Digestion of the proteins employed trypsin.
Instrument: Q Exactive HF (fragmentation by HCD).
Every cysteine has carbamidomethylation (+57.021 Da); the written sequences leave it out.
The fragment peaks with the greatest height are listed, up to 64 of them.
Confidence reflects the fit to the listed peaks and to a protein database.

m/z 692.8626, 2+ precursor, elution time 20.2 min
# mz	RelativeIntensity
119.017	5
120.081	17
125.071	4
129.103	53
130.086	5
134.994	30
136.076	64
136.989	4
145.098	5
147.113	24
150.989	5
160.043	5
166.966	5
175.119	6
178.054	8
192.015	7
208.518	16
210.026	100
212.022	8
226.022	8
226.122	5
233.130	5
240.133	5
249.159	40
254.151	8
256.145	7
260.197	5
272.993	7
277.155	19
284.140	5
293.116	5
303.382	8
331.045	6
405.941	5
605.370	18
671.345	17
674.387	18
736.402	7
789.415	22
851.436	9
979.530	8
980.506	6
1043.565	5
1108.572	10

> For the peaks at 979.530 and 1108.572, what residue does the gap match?
That is a gap of 129.042, so it matches glutamate (E) (residue mass 129.043).

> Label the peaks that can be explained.
147.113	y1
260.197	y2
605.370	y5
736.402	y6
851.436	y7
979.530	y8
1108.572	y9
277.155	b2
129.103	y1-H2O
130.086	y1-NH3
249.159	a2
120.081	imm(F)
136.076	imm(Y)

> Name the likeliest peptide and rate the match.
LYEKDMPTFIK 99%

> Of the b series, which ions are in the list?
b2.

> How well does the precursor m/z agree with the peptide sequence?
Error -0.1 ppm vs. calculated m/z 692.8627.

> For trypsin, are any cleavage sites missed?
Missed cleavage count: 1; located after K4.